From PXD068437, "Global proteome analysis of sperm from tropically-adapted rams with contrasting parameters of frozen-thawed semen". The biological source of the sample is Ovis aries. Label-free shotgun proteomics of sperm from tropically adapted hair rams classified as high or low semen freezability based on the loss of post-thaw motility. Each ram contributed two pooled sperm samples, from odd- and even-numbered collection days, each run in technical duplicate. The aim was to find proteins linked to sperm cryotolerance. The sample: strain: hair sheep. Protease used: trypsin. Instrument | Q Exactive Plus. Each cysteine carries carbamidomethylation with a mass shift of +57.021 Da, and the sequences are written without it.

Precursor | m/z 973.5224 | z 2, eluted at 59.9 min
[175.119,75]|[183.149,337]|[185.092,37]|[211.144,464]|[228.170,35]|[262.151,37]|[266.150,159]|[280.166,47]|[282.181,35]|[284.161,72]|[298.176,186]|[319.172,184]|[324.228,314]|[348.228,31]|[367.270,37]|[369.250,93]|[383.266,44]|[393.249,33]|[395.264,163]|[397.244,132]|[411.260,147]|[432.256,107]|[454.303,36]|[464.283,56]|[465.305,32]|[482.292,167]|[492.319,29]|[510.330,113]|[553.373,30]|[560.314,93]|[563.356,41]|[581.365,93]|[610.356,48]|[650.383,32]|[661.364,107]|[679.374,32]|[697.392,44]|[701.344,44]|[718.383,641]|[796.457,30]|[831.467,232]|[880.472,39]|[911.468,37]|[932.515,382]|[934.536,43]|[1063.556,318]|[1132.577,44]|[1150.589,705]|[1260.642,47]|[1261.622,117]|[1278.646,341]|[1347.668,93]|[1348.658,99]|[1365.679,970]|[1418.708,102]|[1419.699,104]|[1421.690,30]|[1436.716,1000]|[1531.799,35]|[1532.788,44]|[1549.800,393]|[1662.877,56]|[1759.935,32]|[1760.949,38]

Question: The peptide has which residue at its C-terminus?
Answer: The residue is arginine (R).

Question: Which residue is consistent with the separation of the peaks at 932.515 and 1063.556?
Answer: The difference is 131.041, which corresponds to methionine (M), residue mass 131.040.

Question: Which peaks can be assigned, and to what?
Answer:
1436.72,y(14)
1365.68,y(13)
1150.59,y(11)
718.38,y(7)
211.14,int(PL)
1549.80,y(15)
932.52,y(9)
1278.65,y(12)
183.15,int(PL-CO)
1063.56,y(10)
324.23,int(PLL)
831.47,y(8)
298.18,int(SPL)
319.17,y(3)
395.26,int(PLLA)
266.15,b(3)-H2O
411.26,int(SPLL)
397.24,b(4)
1261.62,y(12)-NH3
510.33,b(5)
432.26,y(4)
661.36,y(6)
1419.70,y(14)-NH3
1418.71,y(14)-H2O
1348.66,y(13)-NH3
581.37,b(6)
560.31,y(5)
369.25,a(4)
1347.67,y(13)-H2O
175.12,y(1)
284.16,b(3)
1662.88,y(16)
610.36,int(PLLASQ)
280.17,int(SPL-H2O)
1260.64,y(12)-H2O
1132.58,y(11)-H2O
563.36,b(6)-H2O
880.47,y(17) 2+
1760.95,y(17) isotope
262.15,y(2)
185.09,int(SP)
1531.80,y(15)-H2O
650.38,b(7)-H2O
1759.94,y(17)
796.46,b(8)
553.37,a(6)
492.32,b(5)-H2O

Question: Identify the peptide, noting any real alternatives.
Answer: VSPLLASQSMTIGTQIGSR
P(correct): 0.99

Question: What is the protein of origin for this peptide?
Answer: Acrosin-binding protein (JEQ12_015028, A0A836D5L5), residues 622 to 640 (other genes whose proteins hold it: 1).

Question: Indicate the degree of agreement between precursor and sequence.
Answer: The calculated m/z comes out at 973.5224, for an error of 0.0 ppm.